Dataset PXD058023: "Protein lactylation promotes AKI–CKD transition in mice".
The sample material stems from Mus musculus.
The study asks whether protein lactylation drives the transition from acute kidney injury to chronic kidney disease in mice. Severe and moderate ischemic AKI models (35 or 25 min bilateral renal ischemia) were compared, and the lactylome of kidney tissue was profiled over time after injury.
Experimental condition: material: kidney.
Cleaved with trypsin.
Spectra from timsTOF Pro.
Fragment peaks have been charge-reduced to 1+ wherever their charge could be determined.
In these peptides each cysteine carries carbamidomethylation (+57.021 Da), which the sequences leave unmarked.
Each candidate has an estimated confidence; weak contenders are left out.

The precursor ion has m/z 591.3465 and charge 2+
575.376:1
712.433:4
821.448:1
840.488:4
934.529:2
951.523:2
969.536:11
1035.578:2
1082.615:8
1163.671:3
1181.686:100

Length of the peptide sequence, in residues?
The peptide has 9 residues.

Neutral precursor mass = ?
From (m/z − 1.00728) × 2 we get 1180.678 Da.

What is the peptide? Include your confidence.
VLEQHK(+86.04)LTK, probability 90%

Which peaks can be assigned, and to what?
y4 = 575.376; y5 = 712.433; b6 = 821.448; y6 = 840.488; b7 = 934.529; y7-18 = 951.523; y7 = 969.536; b8 = 1035.578; y8 = 1082.615; p = 1181.686

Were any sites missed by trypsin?
Missed cleavages: none.

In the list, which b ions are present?
b6, b7 and b8.

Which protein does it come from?
Radixin (Rdx, P26043), residues 157 to 165.

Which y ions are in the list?
y4, y5, y6, y7 and y8.